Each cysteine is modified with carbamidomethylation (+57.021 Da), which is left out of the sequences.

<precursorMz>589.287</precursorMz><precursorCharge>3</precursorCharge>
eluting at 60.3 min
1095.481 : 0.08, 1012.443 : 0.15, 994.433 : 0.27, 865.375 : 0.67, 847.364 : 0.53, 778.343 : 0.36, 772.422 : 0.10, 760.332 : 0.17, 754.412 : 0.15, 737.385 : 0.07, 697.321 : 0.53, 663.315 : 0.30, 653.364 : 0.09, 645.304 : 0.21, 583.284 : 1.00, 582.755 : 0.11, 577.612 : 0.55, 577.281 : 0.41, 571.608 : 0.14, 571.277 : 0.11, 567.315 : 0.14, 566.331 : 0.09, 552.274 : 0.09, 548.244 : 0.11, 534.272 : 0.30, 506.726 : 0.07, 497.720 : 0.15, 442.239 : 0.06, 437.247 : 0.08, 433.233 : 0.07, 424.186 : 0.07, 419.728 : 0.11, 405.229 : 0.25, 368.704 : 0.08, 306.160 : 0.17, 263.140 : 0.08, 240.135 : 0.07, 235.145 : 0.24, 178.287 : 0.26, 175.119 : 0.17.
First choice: QKVDLST(-18.01)FSDEEVMR
Conf.: tentative
Also possible: QKVDLSTFS(-18.01)DEEVMR, doubtful
These differ only in where the modification sits.
Protein: DNA-directed RNA polymerase subunit beta (rpoB, P0A8V4) | Species: Escherichia coli
Annotated peaks under the best match:
1095.481 : 0.08 [y9], 1012.443 : 0.15 [y8], 994.433 : 0.27 [y8-H2O], 865.375 : 0.67 [y7], 847.364 : 0.53 [y7-H2O], 778.343 : 0.36 [y6], 772.422 : 0.10 [?], 760.332 : 0.17 [y6-H2O], 754.412 : 0.15 [b7], 737.385 : 0.07 [b7-NH3], 697.321 : 0.53 [?], 663.315 : 0.30 [y5], 653.364 : 0.09 [b6-H2O], 645.304 : 0.21 [y5-H2O], 583.284 : 1.00 [precursor-H2O³⁺], 582.755 : 0.11 [y10-H2O²⁺], 577.612 : 0.55 [?], 577.281 : 0.41 [?], 571.608 : 0.14 [?], 571.277 : 0.11 [?], 567.315 : 0.14 [b5-NH3], 566.331 : 0.09 [b5-H2O], 552.274 : 0.09 [b10²⁺], 548.244 : 0.11 [y9²⁺], 534.272 : 0.30 [y4], 506.726 : 0.07 [y8²⁺], 497.720 : 0.15 [y8-H2O²⁺], 442.239 : 0.06 [b8-H2O²⁺], 437.247 : 0.08 [?], 433.233 : 0.07 [?], 424.186 : 0.07 [y7-H2O²⁺], 419.728 : 0.11 [?], 405.229 : 0.25 [y3], 368.704 : 0.08 [b7-H2O²⁺], 306.160 : 0.17 [y2], 263.140 : 0.08 [?], 240.135 : 0.07 [b2-NH3], 235.145 : 0.24 [?], 178.287 : 0.26 [?], 175.119 : 0.17 [y1].

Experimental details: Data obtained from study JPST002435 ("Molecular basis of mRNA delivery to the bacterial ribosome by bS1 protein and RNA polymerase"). Sample source (organism): Escherichia coli. Recorded for this sample: fraction: peptide SEC fraction 10. The enzyme used for digestion was trypsin. Acquired on Orbitrap Fusion Lumos with HCD.